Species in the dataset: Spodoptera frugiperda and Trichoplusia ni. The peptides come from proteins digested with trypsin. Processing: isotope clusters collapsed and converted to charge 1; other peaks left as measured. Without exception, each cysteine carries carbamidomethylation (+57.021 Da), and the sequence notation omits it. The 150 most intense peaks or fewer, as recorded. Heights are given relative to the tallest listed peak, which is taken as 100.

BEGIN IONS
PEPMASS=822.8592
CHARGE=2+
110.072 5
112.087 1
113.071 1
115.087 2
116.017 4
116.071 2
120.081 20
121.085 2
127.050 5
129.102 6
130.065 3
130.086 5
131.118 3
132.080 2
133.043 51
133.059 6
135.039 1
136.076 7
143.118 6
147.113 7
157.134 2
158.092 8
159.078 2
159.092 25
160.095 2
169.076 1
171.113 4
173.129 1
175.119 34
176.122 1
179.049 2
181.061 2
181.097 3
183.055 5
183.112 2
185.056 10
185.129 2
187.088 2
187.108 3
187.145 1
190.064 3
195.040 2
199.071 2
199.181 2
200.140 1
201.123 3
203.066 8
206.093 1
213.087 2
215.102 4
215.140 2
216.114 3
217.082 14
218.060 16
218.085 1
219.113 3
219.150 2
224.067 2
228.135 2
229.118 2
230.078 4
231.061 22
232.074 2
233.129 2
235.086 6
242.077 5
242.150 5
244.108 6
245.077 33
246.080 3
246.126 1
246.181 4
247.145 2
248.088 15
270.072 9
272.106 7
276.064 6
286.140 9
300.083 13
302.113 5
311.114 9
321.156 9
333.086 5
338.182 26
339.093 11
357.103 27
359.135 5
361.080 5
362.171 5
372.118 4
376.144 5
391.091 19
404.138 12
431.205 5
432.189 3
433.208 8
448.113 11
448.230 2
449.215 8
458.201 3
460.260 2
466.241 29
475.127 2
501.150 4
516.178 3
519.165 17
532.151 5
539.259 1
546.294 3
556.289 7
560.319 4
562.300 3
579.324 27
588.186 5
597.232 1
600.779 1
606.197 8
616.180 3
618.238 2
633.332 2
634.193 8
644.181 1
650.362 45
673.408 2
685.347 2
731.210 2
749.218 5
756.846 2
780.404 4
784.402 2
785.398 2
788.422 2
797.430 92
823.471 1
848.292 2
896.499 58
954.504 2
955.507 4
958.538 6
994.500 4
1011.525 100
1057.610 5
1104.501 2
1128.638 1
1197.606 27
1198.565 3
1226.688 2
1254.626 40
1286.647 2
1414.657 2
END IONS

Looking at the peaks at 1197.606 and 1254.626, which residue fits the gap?
That is a gap of 57.020, so it matches glycine (G) (residue mass 57.021).

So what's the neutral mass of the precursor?
1643.704 Da, from (m/z − 1.00728) × 2.

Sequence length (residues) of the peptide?
The peptide has 13 residues.

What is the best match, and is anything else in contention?
DDCGWDVFALQYR, high

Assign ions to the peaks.
y1 (175.119); y2 (338.182); y3 (466.241); y4 (579.324); y5 (650.362); y6 (797.430); y7 (896.499); y8 (1011.525); y9 (1197.606); y10 (1254.626); y11 (1414.657); b2 (231.061); b3 (391.091); b4 (448.113); b5 (634.193); b6 (749.218); b7 (848.292); y1-NH3 (158.092); y2-NH3 (321.156); y3-H2O (448.230); y3-NH3 (449.215); y4-NH3 (562.300); y5-NH3 (633.332); y6-NH3 (780.404); y8-NH3 (994.500); b5-H2O (616.180); b6-H2O (731.210); a2 (203.066); a5 (606.197); internal-AL-CO (157.134); internal-AL (185.129); internal-DV-CO (187.108); internal-CG-CO (190.064); internal-DV (215.102); internal-GW-CO (216.114); internal-CG (218.060); internal-FA (219.113); internal-VF-CO (219.150); internal-LQ (242.150); internal-GW (244.108); internal-VF (247.145); internal-DC (276.064); internal-WD (302.113); internal-DCG (333.086); internal-GWD (359.135); internal-DVF (362.171); internal-CGW (404.138); internal-DVFA (433.208); internal-GWDV (458.201); internal-DCGW (519.165); imm R-NH3 (112.087); imm F (120.081); imm C(cam) (133.043); imm Y (136.076); imm W (159.092); imm F isotope (121.085); imm W isotope (160.095); y1 isotope (176.122)

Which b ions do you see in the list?
b2, b3, b4, b5, b6 and b7.